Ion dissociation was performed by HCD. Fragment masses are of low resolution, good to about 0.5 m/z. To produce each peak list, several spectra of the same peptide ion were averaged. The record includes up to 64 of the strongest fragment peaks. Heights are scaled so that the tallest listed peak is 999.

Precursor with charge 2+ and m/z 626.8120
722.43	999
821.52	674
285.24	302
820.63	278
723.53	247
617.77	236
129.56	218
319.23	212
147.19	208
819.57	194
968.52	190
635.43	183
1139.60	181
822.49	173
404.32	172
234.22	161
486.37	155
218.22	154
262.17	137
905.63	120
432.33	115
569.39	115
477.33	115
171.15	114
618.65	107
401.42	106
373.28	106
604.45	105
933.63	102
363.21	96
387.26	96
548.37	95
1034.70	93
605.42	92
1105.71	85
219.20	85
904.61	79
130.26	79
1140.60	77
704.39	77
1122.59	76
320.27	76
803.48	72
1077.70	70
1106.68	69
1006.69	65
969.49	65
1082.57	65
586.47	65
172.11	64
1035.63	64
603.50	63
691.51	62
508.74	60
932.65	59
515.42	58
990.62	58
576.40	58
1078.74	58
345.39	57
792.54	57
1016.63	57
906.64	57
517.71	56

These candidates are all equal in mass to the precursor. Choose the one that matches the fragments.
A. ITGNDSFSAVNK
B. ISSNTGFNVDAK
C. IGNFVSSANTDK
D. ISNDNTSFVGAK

Candidate C.

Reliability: high, 99%
Peaks accounted for:
y1-NH3: 130.26
y1: 147.19
b2: 171.15
y2: 262.17
b3: 285.24
y3-H2O: 345.39
y3: 363.21
a4: 404.32
b4: 432.33
y4: 477.33
y5: 548.37
p-H2O++: 617.77
y6: 635.43
y7-H2O: 704.39
y7: 722.43
y7 iso1: 723.53
y8-H2O: 803.48
y8: 821.52
y8 iso1: 822.49
y9: 968.52
y9 iso1: 969.49
y10: 1082.57
y11-NH3: 1122.59
y11: 1139.60
y11 iso1: 1140.60